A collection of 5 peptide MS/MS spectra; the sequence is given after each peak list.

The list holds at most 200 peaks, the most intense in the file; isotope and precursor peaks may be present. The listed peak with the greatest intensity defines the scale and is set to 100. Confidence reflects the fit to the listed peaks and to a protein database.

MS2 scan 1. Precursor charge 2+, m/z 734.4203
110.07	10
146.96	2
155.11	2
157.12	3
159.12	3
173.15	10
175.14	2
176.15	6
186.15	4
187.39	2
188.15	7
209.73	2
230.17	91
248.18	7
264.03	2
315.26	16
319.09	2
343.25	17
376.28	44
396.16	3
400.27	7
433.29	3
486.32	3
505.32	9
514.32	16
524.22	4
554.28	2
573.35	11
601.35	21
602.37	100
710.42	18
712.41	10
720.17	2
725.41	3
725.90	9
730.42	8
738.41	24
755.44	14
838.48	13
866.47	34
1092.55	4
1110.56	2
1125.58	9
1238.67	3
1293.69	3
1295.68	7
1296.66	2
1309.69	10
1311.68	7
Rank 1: [TMT6plex]-LGNSHQPEK[TMT6plex]
Confidence in the match: 99%
Alternatives: -
Modifications: a TMT 6/10/11-plex tag on the N-terminus and a TMT 6/10/11-plex tag on K9
Identified fragments: 602.37: y3 | 230.17: cleaved tag | 376.28: y1 | 866.47: b6 | 738.41: b5 | 601.35: b4 | 710.42: a5 | 343.25: b1 | 315.26: a1 | 514.32: b3 | 573.35: a4 | 712.41: y4-18 | 110.07: imm(H) | 725.90: precursor-17^2 | 1125.58: y8 | 505.32: y2 | 730.42: y4 | 400.27: b2 | 1092.55: b8 | 486.32: a3 | 725.41: precursor-18^2 | 396.16: int(GNSH) | 554.28: y8-18^2

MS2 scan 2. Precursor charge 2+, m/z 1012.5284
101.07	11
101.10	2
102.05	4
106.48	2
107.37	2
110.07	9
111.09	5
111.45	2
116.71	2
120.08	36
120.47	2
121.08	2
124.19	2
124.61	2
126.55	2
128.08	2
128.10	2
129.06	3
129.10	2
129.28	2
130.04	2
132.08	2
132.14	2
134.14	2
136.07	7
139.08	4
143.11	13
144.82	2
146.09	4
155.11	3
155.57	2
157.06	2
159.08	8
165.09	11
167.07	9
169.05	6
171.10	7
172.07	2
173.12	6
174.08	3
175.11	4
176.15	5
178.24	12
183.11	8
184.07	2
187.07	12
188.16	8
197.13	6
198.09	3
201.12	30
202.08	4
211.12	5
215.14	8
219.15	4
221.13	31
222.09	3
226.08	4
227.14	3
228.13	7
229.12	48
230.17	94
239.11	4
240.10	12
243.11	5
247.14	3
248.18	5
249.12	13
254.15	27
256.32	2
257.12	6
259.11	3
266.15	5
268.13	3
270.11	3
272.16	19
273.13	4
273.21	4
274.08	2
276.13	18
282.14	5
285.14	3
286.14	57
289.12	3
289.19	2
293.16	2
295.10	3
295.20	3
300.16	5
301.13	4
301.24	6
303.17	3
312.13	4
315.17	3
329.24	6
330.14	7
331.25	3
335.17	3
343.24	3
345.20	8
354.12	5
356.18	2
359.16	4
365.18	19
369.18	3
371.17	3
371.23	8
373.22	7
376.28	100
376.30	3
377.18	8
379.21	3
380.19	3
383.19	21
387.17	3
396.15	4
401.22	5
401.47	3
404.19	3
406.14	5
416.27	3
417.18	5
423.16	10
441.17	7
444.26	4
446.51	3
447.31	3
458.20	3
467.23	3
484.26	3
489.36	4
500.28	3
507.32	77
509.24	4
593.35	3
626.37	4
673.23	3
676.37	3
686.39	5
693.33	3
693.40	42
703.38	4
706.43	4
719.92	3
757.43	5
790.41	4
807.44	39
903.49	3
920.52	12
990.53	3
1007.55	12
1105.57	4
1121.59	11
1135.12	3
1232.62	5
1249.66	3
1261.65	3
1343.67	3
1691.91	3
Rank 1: VEGLTFQQNSLNWMK[TMT6plex]
Confidence in the match: 99%
Alternatives: -
Modifications: a TMT 6/10/11-plex tag on K15
Identified fragments: 376.28: y1 | 230.17: cleaved tag | 507.32: y2 | 286.14: b3 | 229.12: b2 | 693.40: y3 | 807.44: y4 | 120.08: imm(F) | 221.13: int(TF-28) | 201.12: a2 | 254.15: int(GLT-18) | 272.16: int(GLT) | 276.13: int(FQ) | 249.12: int(TF) | 1007.55: y6 | 187.07: int(EG) | 920.52: y5 | 1121.59: y7 | 215.14: int(LT) | 377.18: int(TFQ) | 228.13: int(LN) | 330.14: int(QNS) | 197.13: int(LT-18) | 257.12: int(QQ) | 300.16: int(EGL) | 243.11: int(QN) | 282.14: int(EGL-18) | 301.13: int(NW) | 790.41: y4-17 | 312.13: int(QNS-18) | 202.08: int(NS) | 273.13: int(NW-28) | 500.28: b5 | 458.20: int(QQNS) | 676.37: y3-17 | 990.53: y6-17 | 1249.66: y8 | 404.19: int(FQQ) | 371.17: int(QQN) | 268.13: b3-18 | 315.17: int(NSL)

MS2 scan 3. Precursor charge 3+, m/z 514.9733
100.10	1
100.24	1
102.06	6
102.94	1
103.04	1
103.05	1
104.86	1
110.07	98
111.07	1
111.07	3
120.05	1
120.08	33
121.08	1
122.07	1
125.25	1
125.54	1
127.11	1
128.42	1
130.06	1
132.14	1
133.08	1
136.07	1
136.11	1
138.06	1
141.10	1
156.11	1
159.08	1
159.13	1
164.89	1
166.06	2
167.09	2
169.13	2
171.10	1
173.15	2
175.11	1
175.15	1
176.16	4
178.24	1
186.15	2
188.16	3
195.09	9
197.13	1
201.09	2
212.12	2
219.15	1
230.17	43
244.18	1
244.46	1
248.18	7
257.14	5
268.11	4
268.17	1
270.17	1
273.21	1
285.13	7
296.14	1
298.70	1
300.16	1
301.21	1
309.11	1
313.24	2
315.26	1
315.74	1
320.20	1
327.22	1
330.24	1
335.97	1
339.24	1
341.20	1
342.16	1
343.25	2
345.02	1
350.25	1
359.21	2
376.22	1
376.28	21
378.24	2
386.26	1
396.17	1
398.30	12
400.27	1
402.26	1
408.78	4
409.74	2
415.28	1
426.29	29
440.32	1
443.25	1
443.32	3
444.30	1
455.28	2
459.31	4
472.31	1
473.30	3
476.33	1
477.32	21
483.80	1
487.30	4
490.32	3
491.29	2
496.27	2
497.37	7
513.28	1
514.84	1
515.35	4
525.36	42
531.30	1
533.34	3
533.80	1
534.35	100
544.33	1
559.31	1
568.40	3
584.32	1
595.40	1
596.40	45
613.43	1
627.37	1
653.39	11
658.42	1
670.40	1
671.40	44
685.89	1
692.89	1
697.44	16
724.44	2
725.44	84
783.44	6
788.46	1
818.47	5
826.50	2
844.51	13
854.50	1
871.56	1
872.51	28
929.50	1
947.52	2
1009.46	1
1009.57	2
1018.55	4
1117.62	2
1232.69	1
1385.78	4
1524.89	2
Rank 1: [TMT6plex]-PVVAEFHGTK[TMT6plex]
Confidence in the match: 99%
Alternatives: -
Modifications: a TMT 6/10/11-plex tag on the N-terminus and a TMT 6/10/11-plex tag on K10
Identified fragments: 534.35: y3 | 110.07: imm(H) | 725.44: b5 | 596.40: b4 | 671.40: y4 | 230.17: cleaved tag | 525.36: b3 | 120.08: imm(F) | 426.29: b2 | 872.51: b6 | 477.32: y2 | 376.28: y1 | 697.44: a5 | 844.51: a6 | 398.30: a2 | 653.39: y4-18 | 195.09: int(HG) | 285.13: int(FH) | 497.37: a3 | 102.06: imm(E) | 257.14: int(FH-28) | 818.47: y5 | 459.31: y2-18 | 1018.55: y7 | 111.07: imm(H) M+1 | 568.40: a4 | 201.09: int(AE) | 167.09: int(HG-28) | 1009.57: b7 | 409.74: y5^2 | 1117.62: y8 | 947.52: y6 | 296.14: int(HGT) | 327.22: b1 | 929.50: y6-18 | 533.80: b8^2 | 342.16: int(FHG) | 559.31: y8^2 | 854.50: b6-18 | 584.32: b9^2 | 300.16: int(VAE) | 111.07: imm(H) M+1

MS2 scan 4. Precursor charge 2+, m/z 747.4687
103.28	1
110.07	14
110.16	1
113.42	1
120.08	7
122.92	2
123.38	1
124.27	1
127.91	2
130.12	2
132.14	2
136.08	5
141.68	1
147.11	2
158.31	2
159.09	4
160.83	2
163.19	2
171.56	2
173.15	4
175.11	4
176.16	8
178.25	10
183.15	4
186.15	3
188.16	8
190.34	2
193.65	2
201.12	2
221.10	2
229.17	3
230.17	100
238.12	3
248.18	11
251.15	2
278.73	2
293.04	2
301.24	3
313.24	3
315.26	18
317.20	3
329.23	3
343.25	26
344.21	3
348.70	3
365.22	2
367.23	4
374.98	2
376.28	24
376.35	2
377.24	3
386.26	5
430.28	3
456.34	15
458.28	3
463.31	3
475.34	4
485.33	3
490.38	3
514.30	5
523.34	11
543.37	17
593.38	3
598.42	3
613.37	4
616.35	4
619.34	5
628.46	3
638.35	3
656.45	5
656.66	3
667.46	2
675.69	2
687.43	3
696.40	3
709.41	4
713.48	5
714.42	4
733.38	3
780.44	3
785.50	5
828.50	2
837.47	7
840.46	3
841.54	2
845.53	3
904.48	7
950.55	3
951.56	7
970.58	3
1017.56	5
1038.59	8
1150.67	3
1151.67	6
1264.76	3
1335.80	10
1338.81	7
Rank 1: [TMT6plex]-LLSLGAGEFK[TMT6plex] selected as M+1
Confidence in the match: 90%
Alternatives: -
Modifications: a TMT 6/10/11-plex tag on the N-terminus and a TMT 6/10/11-plex tag on K10
Identified fragments: 230.17: cleaved tag | 343.25: b1 | 376.28: y1 | 315.26: a1 | 543.37: b3 | 456.34: b2 | 523.34: y2 | 837.47: y6 | 120.08: imm(F) | 951.56: y7 M+1 | 1151.67: y9 M+1 | 656.45: b4 | 713.48: b5 | 709.41: y4 | 780.44: y5 | 970.58: b8 | 628.46: a4 | 1150.67: y9 | 950.55: y7 | 841.54: b7

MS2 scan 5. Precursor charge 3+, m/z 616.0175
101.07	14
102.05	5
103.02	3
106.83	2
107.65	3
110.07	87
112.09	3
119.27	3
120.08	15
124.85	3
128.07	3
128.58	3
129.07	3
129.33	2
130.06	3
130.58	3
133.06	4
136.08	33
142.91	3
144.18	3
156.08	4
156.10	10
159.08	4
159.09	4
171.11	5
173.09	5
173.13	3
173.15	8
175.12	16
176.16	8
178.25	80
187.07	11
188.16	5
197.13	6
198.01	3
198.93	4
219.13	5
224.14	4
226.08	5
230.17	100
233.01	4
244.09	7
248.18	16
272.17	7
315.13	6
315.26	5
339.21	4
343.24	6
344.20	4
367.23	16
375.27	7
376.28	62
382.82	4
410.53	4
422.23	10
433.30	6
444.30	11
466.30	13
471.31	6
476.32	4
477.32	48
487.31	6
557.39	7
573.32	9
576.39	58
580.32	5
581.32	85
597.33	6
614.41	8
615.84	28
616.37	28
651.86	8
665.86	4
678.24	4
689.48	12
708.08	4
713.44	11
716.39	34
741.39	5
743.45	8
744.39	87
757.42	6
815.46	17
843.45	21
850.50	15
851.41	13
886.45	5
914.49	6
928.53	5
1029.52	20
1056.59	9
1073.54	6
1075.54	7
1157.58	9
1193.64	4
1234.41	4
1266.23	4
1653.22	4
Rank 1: [TMT6plex]-HVDYVADQIVTK[TMT6plex]
Confidence in the match: 90%
Alternatives: -
Modifications: a TMT 6/10/11-plex tag on the N-terminus and a TMT 6/10/11-plex tag on K12
Identified fragments: 230.17: cleaved tag | 744.39: b4 | 110.07: imm(H) | 581.32: b3 | 376.28: y1 | 576.39: y3 | 477.32: y2 | 716.39: a4 | 136.08: imm(Y) | 843.45: b5 | 1029.52: b7 | 815.46: a5 | 367.23: b1 | 101.07: imm(Q) | 466.30: b2 | 689.48: y4 | 187.07: int(AD) | 422.23: b5^2 | 1157.58: b8 | 244.09: int(DQ) | 914.49: b6 | 171.11: int(VA) | 159.08: int(AD-28)

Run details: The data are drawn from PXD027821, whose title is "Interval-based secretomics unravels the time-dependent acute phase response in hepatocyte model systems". Taxonomy: Homo sapiens. Protease: trypsin. The instrument in this experiment was Q Exactive.